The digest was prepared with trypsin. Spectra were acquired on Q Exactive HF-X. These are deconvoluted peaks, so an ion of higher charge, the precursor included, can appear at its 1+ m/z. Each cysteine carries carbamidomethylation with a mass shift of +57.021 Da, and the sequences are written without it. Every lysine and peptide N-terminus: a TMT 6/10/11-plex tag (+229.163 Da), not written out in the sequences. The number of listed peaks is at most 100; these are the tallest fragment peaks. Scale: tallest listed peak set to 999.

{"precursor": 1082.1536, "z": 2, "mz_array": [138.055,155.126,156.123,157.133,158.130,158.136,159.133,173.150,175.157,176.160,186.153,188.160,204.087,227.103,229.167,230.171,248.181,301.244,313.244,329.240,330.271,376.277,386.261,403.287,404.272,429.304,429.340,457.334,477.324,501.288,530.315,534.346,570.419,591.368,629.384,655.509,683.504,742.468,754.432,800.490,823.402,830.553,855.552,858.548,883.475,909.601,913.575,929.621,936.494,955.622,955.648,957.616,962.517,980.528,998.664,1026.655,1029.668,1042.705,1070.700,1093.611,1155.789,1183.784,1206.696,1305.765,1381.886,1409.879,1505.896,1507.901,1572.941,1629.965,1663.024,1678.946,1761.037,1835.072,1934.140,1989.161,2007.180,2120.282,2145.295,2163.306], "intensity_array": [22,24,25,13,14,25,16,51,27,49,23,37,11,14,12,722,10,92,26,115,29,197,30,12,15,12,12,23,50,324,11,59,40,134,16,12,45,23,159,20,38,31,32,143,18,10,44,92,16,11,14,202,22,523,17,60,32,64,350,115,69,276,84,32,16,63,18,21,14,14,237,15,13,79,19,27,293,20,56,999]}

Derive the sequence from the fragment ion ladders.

Charge 2+ and m/z 1082.1536 put the neutral mass of the precursor at 2162.293 Da.

y series (read from the C-terminus; start 19.018, water plus a proton):
y1 376.277: +357.259 = K(+229.16)
y2 477.324: +101.047 = T
y3 534.346: +57.022 = G
y4 591.368: +57.022 = G
y5 754.432: +163.064 = Y
y6 883.475: +129.043 = E
y7 980.528: +97.053 = P
y8 1093.611: +113.083 = L/I
y9 1206.696: +113.085 = L/I
y10 1305.765: +99.069 = V
y11 1663.024: +357.259 = K(+229.16)
y13 1835.072: +172.048 = a gap that fits D + G (order open)
Difference between MH+ and the last y ion: 328.23 = V with the terminal +229.16

The b series is read from the N-terminus and starts from a proton (1.007):
b1 329.240: +328.233 = V with the terminal +229.16
b2 386.261: +57.021 = G
b3 501.288: +115.027 = D
b4 858.548: +357.260 = K(+229.16)
b5 957.616: +99.068 = V
b6 1070.700: +113.084 = L/I
b7 1183.784: +113.084 = L/I
b9 1409.879: +226.095 = a gap that fits E + P (order open)
b10 1572.941: +163.062 = Y
b11 1629.965: +57.024 = G
Last b ion to whole peptide (MH+, less water): 515.32 = an unread stretch

Peptide match VGDKVLLPEYGGTK; calc. mass 2162.292 Da. Note that the steps do not separate L from I.

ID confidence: very strong
Fragment annotation:
- 227.103: internal PE
- 230.171: intact tag
- 301.244: a(1)
- 329.240: b(1)
- 376.277: y(1)
- 386.261: b(2)
- 429.340: internal KV-28
- 457.334: internal KV
- 477.324: y(2)
- 501.288: b(3)
- 530.315: internal GDK
- 534.346: y(3)
- 570.419: internal KVL
- 591.368: y(4)
- 629.384: internal GDKV
- 683.504: internal KVLL
- 754.432: y(5)
- 830.553: a(4)
- 858.548: b(4)
- 883.475: y(6)
- 929.621: a(5)
- 957.616: b(5)
- 962.517: y(7)-18
- 980.528: y(7)
- 1042.705: a(6)
- 1070.700: b(6)
- 1093.611: y(8)
- 1155.789: a(7)
- 1183.784: b(7)
- 1206.696: y(9)
- 1305.765: y(10)
- 1381.886: a(9)
- 1409.879: b(9)
- 1572.941: b(10)
- 1629.965: b(11)
- 1663.024: y(11)
- 1761.037: y(12)-17
- 1835.072: y(13)
- 2163.306: parent